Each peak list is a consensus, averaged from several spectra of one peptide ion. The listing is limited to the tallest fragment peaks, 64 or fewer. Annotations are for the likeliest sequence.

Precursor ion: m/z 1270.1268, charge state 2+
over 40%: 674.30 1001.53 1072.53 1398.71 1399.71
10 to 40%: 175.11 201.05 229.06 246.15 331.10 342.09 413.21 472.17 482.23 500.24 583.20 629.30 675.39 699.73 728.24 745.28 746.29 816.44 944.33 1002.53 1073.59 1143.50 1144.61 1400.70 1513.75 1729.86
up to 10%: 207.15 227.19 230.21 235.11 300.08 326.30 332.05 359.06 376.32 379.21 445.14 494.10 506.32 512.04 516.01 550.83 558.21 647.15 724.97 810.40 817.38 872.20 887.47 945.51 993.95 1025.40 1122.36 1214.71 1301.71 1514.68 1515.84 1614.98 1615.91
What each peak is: y(1) +R = 175.11 | y(2) +A = 246.15 | y(3) +L = 359.06 | y(4) +F = 506.32 | y(6) +PA = 674.30 | y(7) +A = 745.28 | y(8) +A = 816.44 | y(9) +A = 887.47 | y(11) +GG = 1001.53 | y(12) +A = 1072.53 | y(13) +A = 1143.50 | y(14) +A = 1214.71 | y(15) +S = 1301.71 | y(16) +P = 1398.71 | y(17) +D = 1513.75 | y(19) +N[Deamidated]T = 1729.86 | b(2) +DL = 229.06 | b(3) +L = 342.09 | b(4) +A = 413.21 | b(5) +S = 500.24 | b(6) +F = 647.15 | b(7) +Y = 810.40 | b(5)-H2O = 482.23 | b(6)-H2O = 629.30 | a(2) = 201.05 | a(5) = 472.17 | y(6) isotope = 675.39 | y(8) isotope = 817.38 | y(11) isotope = 1002.53 | y(12) isotope = 1073.59 | y(13) isotope = 1144.61 | y(16) isotope = 1399.71 | y(17) isotope = 1514.68
Peptide: DLLASFYN[Deamidated]TDPSAAAGGAAAPAFLAR
Confidence: 0.99
Other contenders: nothing close
Monoisotopic mass: 2538.2391 Da | Bonds covered: 21 of 25 | Stretches of unproven order: D1-L2, N8-T9, P21-A22

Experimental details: The biological material was derived from Zea mays. For these spectra the fragmentation method was HCD. Expect fragment mass errors of up to 0.5 m/z.